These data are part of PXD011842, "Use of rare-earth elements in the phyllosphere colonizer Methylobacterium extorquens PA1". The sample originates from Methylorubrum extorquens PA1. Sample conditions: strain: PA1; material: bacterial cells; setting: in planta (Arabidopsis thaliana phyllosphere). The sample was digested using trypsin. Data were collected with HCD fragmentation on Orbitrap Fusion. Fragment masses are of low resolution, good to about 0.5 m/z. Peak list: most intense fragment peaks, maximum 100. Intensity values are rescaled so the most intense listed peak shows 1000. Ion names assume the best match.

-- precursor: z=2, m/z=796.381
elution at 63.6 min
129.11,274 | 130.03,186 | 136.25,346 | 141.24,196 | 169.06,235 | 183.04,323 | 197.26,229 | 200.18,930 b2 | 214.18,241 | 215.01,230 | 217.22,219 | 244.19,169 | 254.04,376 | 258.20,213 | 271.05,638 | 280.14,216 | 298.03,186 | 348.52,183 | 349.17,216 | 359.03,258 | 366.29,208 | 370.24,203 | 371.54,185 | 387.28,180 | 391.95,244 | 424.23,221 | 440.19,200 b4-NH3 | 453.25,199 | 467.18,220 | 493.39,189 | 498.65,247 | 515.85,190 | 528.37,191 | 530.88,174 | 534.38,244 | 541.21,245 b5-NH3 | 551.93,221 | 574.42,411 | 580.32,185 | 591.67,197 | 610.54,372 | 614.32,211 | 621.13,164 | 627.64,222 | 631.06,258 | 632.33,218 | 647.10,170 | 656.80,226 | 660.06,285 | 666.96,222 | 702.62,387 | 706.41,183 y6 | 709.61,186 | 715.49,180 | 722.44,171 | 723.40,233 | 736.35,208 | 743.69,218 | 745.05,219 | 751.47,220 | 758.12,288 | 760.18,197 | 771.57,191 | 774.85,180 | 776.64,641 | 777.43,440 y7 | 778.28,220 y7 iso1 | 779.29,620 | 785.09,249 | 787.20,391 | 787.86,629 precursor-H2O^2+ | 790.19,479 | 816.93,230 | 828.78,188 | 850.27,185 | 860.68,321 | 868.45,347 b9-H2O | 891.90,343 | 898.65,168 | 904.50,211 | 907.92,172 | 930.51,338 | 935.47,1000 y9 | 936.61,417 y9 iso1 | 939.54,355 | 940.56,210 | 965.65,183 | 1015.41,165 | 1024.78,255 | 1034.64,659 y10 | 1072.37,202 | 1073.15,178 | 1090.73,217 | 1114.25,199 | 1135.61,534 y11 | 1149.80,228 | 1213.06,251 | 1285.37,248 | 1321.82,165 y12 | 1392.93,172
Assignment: AQAWTVSAADVAMDR 99%
Monoisotopic mass: 1590.7460 Da | Explained intensity: 22% | Bonds covered: 7 of 14 | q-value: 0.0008 | Measured neutral mass: 1590.747 Da